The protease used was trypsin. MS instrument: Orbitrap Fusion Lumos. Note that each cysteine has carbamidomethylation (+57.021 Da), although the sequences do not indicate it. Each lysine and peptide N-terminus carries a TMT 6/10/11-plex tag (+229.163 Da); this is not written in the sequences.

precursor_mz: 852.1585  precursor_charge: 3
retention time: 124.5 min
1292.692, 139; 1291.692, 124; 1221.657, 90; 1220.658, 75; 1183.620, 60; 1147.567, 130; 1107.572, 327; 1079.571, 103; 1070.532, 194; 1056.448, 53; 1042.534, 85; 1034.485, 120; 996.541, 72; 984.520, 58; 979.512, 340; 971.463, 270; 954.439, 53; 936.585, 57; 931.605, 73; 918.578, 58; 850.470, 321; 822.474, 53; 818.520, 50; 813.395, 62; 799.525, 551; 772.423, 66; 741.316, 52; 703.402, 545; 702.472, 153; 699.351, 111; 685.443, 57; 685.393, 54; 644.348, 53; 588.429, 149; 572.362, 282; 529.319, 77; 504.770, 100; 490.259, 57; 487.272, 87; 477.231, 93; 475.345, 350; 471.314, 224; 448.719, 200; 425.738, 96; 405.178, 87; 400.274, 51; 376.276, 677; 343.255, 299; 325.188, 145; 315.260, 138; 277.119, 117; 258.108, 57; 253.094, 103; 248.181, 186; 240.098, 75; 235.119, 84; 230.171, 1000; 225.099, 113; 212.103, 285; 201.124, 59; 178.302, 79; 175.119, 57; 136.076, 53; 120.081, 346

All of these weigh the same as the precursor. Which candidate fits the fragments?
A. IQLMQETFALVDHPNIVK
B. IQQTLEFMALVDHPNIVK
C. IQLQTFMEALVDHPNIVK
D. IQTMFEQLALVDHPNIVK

IQTMFEQLALVDHPNIVK, choice D.

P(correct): 99%
What each peak is:
F immonium	120.081
internal PN	212.103
internal DH-28	225.099
tag ion	230.171
internal HP	235.119
internal EQ-18	240.098
internal DH	253.094
internal EQ	258.108
internal FE	277.119
a1	315.260
internal PNI	325.188
b1	343.255
y1	376.276
internal FEQ	405.178
b2	471.314
y2	475.345
b3	572.362
y3	588.429
b4-18	685.393
y4-17	685.443
y4	702.472
b4	703.402
y5	799.525
a5	822.474
b5	850.470
y6	936.585
b6	979.512
a7	1079.571
b7	1107.572
b8	1220.658
b8 iso1	1221.657
b9	1291.692
b9 iso1	1292.692